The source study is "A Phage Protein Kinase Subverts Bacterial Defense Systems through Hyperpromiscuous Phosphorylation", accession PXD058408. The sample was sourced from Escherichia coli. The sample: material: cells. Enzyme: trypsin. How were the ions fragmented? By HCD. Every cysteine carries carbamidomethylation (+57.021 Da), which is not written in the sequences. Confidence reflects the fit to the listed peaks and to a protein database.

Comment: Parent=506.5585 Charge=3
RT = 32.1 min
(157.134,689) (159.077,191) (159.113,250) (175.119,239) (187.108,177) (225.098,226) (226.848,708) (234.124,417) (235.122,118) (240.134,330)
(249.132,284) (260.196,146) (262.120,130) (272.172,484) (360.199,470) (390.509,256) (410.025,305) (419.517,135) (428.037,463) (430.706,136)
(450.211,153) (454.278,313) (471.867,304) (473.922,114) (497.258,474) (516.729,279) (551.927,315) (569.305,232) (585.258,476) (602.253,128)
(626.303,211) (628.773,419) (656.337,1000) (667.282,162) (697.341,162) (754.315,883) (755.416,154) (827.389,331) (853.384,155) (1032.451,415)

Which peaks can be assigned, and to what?
175.12 y1; 234.12 a2; 249.13 y4++; 262.12 b2; 360.20 y3; 390.51 y10+++; 419.52 y11+++; 430.71 y7++; 497.26 y4; 516.73 y9++; 585.26 y10++; 626.30 y5; 628.77 y11++; 697.34 y6; 1032.45 y9

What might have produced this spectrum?
NFSHGDYAEHGQR
Est. probability: 99%